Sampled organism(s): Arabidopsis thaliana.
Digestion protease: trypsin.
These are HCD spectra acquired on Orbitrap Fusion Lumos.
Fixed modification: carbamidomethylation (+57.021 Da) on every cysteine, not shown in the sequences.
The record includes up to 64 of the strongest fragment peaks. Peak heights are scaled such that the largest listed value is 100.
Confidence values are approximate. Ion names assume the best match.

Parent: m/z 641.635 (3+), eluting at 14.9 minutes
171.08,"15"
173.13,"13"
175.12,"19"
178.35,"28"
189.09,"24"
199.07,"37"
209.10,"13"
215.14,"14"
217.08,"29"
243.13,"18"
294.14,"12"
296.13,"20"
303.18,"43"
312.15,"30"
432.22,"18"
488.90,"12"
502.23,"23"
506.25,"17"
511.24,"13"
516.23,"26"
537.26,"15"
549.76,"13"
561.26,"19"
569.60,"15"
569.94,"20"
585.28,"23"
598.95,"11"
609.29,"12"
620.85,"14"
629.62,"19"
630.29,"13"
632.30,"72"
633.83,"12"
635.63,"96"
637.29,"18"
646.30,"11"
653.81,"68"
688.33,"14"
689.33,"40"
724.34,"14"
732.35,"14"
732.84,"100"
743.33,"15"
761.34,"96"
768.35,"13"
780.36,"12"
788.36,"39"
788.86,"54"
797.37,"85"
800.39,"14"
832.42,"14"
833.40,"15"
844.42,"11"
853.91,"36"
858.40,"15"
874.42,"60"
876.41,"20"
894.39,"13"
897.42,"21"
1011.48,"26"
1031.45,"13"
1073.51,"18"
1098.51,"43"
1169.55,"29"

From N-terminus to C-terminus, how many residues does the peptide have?
17 residues in total.

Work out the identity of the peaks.
175.12 y1, 303.18 y2, 432.22 y3, 561.26 y4, 632.30 y5, 761.34 y6, 874.42 y7, 1011.48 y8, 506.25 y8(2+), 1098.51 y9, 549.76 y9(2+), 1169.55 y10, 585.28 y10(2+), 653.81 y11(2+), 689.33 y12(2+), 732.84 y13(2+), 797.37 y14(2+), 853.91 y15(2+), 569.60 y15(3+), 897.42 y16(2+), 217.08 b2, 646.30 b12(2+), 743.33 y6-H2O, 788.36 y14-H2O(2+), 199.07 b2-H2O, 312.15 b3-H2O, 894.39 b9-H2O, 1031.45 b10-H2O, 516.23 b10-H2O(2+), 637.29 b12-H2O(2+), 189.09 a2, 635.63 p-H2O(3+), 209.10 int. AH, 215.14 int. LE-CO, 243.13 int. LE, 296.13 int. SAH, 569.94 y15(3+)+i, 788.86 y14-H2O(2+)+i

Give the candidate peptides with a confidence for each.
ESLESAHASHLEAEEQR (0.99)